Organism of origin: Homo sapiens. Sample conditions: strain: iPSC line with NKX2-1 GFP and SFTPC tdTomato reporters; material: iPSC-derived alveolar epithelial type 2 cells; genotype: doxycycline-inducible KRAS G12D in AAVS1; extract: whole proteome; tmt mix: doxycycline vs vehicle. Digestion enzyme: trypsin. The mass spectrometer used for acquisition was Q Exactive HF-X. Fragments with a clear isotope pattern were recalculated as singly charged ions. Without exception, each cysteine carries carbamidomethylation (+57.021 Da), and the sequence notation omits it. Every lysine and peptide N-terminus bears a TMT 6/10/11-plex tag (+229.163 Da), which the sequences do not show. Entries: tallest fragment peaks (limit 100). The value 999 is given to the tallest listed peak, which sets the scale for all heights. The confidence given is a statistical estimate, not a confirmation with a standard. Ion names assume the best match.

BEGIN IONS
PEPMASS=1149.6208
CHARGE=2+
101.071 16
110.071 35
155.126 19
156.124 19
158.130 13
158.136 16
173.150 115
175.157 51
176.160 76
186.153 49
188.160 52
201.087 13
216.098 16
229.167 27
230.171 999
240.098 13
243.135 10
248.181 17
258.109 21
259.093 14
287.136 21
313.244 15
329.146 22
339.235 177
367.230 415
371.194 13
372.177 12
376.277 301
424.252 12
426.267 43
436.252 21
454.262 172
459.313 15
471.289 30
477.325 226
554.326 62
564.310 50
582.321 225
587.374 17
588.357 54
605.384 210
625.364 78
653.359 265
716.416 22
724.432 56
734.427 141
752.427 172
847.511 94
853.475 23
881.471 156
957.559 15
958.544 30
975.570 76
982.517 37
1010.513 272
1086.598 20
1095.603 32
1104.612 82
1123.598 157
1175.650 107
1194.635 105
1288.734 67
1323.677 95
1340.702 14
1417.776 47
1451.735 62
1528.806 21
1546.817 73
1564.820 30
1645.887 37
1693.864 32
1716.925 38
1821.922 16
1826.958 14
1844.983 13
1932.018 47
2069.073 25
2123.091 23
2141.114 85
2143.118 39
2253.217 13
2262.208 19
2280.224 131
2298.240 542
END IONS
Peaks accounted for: {"101.071": "Q immonium", "110.071": "H immonium", "201.087": "int AE", "216.098": "int SQ", "230.171": "tag ion", "240.098": "int EQ-18", "243.135": "int EL", "258.109": "int EQ", "259.093": "int EE", "287.136": "int SQA", "329.146": "int AEQ", "339.235": "a1", "367.230": "b1", "371.194": "int EQL", "372.177": "int EEL", "376.277": "y1", "426.267": "a2", "436.252": "b2-18", "454.262": "b2", "459.313": "y2-18", "477.325": "y2", "554.326": "a3", "564.310": "b3-18", "582.321": "b3", "587.374": "y3-18", "588.357": "y3-17", "605.384": "y3", "625.364": "a4", "653.359": "b4", "716.416": "y4-18", "724.432": "a5", "734.427": "y4", "752.427": "b5", "847.511": "y5", "853.475": "a6", "881.471": "b6", "957.559": "y6-18", "958.544": "y6-17", "975.570": "y6", "982.517": "a7", "1010.513": "b7", "1086.598": "y7-18", "1095.603": "a8", "1104.612": "y7", "1123.598": "b8", "1175.650": "y8", "1194.635": "b9", "1288.734": "y9", "1323.677": "b10", "1417.776": "y10", "1451.735": "b11", "1528.806": "y11-18", "1546.817": "y11", "1564.820": "b12", "1645.887": "y12", "1693.864": "b13", "1716.925": "y13", "1821.922": "b14", "1826.958": "y14-18", "1844.983": "y14", "1932.018": "y15", "2298.240": "prec"}
Match: HSQAVEELAEQLEQTK (99%)
Calculated monoisotopic mass: 2297.2269 Da | Precursor error: +0.1 ppm | Explained intensity: 88% | Backbone bonds with an ion: 15 of 15 | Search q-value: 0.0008 | From protein: Myosin-9 (MYH9, P35579) | Protein's organism: Homo sapiens | Precursor neutral mass: 2297.227 Da